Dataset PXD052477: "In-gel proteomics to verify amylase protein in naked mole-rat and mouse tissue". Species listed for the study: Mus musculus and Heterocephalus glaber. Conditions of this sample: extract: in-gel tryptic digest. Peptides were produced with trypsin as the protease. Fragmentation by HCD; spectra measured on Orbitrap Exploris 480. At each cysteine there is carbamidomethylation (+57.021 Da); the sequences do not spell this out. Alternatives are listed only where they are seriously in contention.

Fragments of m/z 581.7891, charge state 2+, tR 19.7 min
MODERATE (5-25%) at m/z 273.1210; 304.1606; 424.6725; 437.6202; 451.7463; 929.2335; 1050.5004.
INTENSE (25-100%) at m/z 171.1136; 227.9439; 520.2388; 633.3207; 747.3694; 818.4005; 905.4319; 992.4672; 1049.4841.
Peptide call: LGSSANLSEER (0.99)
Theoretical neutral mass: 1161.5626 Da
Error: +0.9 ppm
Share of listed intensity explained: 70%
Cleavages seen: 8 of 10
Protein match: COMM domain-containing protein 5 (Commd5, G5C5R0)
Taxon: Heterocephalus glaber
Measured neutral mass: 1161.564 Da
Residues the ladder does not order: S8-E9, E10-R11
Peak labels:
| m/z | ion |
|---|---|
| 304.1606 | y2 |
| 520.2388 | y4 |
| 633.3207 | y5 |
| 747.3694 | y6 |
| 818.4005 | y7 |
| 905.4319 | y8 |
| 992.4672 | y9 |
| 1049.4841 | y10 |
| 171.1136 | b2 |
| 273.1210 | int. SAN |